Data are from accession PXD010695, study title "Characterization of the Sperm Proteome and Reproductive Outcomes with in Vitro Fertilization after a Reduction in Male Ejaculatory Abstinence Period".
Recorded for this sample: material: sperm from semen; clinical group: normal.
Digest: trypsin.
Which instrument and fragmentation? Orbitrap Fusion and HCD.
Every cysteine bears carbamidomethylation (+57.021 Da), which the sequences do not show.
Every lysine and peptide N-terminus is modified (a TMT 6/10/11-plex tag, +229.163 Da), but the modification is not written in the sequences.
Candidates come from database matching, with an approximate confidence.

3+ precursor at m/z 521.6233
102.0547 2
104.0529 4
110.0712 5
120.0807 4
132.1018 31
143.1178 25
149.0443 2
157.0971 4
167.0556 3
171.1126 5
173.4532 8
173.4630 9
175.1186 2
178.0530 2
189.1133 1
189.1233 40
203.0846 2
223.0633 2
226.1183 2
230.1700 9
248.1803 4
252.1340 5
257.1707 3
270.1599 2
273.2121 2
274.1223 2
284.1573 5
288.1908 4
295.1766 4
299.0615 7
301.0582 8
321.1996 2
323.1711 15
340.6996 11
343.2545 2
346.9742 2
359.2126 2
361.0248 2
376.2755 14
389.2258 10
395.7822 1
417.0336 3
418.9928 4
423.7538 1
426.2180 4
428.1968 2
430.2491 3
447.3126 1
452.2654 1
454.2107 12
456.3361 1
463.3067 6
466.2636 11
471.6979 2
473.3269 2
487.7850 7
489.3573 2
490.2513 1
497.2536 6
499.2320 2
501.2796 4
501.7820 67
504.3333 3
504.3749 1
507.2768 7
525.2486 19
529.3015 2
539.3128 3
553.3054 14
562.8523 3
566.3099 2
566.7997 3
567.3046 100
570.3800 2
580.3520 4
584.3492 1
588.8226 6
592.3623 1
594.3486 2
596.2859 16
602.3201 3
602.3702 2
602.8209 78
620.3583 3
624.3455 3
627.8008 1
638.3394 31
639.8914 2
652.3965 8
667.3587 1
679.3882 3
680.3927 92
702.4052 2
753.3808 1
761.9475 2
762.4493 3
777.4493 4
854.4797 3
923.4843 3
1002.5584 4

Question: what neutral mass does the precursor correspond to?
(m/z − 1.00728) × 3 = 1561.848 Da.

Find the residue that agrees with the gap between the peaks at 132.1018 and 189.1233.
A gap of 57.0215 fits glycine (G), residue mass 57.0215.

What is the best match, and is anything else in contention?
EAHLPPGAMAAVGL
Confidence: confident, 99%

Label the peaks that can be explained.
- y1, 132.1018
- y2, 189.1233
- y3, 288.1908
- b1, 359.2126
- b2, 430.2491
- b3, 567.3046
- b3++, 284.1573
- b4, 680.3927
- b4++, 340.6996
- b5, 777.4493
- b5++, 389.2258
- b7++, 466.2636
- b8, 1002.5584
- b8++, 501.7820
- b10++, 602.8209
- b11++, 638.3394
- y2-H2O, 171.1126
- a3, 539.3128
- a4, 652.3965
- int(VG), 157.0971
- int(AM), 203.0846
- int(PGA), 226.1183
- int(PPG), 252.1340
- int(AMA), 274.1223
- int(PPGA), 323.1711
- int(PGAMA), 428.1968
- int(PPGAM), 454.2107
- int(PGAMAA), 499.2320
- int(PPGAMA), 525.2486
- imm E, 102.0547
- imm M, 104.0529
- imm H, 110.0712
- intact tag, 230.1700

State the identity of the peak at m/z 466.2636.
Peak m/z 466.2636 -> b7++: the first 7 residues (EAHLPPG), charge 2+.